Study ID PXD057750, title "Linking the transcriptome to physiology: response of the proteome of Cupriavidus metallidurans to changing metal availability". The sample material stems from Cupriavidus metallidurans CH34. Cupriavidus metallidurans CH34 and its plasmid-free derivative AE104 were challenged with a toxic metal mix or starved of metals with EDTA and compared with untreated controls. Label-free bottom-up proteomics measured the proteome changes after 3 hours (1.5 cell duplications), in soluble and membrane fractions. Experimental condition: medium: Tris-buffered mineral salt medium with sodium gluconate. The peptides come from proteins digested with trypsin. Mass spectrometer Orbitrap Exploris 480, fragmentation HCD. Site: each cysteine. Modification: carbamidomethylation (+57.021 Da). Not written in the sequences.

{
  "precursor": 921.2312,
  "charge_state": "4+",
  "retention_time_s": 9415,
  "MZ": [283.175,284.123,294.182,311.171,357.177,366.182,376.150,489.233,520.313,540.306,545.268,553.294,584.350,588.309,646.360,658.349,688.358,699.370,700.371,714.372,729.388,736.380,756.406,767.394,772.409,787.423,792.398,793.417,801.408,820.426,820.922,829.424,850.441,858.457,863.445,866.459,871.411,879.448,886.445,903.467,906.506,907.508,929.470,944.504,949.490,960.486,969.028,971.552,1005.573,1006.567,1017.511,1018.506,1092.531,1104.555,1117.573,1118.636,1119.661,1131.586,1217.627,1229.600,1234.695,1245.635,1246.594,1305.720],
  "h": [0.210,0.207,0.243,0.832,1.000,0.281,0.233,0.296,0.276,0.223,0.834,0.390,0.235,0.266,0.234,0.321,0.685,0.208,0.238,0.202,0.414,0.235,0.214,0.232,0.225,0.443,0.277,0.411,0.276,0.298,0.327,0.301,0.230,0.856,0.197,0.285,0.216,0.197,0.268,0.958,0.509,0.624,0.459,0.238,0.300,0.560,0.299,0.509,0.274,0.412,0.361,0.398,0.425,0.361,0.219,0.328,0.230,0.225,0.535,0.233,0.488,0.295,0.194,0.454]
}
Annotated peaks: none made
Proposed sequence: no peptide assigned
Measured neutral mass: 3680.896 Da